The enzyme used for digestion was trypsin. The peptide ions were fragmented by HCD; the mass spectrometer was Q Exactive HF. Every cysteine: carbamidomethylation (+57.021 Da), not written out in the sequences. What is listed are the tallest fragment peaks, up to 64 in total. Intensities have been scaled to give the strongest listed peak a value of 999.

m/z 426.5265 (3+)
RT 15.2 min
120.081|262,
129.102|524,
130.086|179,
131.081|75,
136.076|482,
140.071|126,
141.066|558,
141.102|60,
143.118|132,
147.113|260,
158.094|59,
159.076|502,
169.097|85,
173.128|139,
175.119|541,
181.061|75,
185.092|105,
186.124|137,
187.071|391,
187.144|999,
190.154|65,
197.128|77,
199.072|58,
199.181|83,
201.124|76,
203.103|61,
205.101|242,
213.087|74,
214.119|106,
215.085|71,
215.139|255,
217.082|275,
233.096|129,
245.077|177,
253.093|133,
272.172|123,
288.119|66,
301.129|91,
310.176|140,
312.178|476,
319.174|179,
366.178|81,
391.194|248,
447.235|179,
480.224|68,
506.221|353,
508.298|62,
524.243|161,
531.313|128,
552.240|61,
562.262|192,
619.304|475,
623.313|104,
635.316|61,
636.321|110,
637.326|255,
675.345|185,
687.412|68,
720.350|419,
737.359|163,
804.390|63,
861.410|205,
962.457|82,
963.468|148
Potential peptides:
#1 ADETGEIDHYK - 0.99
Modifications: none
Share of listed intensity explained: 28%
Backbone bonds with an ion: 9 of 10
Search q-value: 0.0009
Observed mass: 1276.558 Da
Fragment matches:
* 129.102 = y1-H2O+
* 130.086 = y1-NH3+
* 136.076 = imm Y
* 147.113 = y1+
* 159.076 = a2+
* 187.071 = b2+
* 288.119 = a3+
* 310.176 = y2+
* 366.178 = internal-IDH
* 447.235 = y3+
* 562.262 = y4+
* 675.345 = y5+
* 804.390 = y6+
* 861.410 = y7+
* 962.457 = y8+